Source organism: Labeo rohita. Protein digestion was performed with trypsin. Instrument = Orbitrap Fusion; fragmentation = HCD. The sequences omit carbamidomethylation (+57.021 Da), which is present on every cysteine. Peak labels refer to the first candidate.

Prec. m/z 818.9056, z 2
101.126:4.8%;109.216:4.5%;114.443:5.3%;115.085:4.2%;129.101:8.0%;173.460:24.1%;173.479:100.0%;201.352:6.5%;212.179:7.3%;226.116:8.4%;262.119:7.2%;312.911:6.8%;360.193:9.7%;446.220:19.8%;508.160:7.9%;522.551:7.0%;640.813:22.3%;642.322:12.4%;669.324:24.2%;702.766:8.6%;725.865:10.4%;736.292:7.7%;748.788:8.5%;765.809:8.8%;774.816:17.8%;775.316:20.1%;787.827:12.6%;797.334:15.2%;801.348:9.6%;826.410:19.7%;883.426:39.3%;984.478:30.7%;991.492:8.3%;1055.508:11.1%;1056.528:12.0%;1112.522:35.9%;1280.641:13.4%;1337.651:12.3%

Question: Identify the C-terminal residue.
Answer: Arginine [R].

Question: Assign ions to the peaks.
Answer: y3 (360.193), y6 (642.322), y8 (826.410), y9 (883.426), y10 (984.478), y11 (1055.508), y12 (1112.522), y14 (1280.641), y14^2 (640.813), y15 (1337.651), y15^2 (669.324), y16^2 (725.865), int. GPA (226.116)

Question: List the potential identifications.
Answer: GEIGPAGATGPSGPQGQR (confidence 0.99)

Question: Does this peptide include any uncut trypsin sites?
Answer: Count: 0.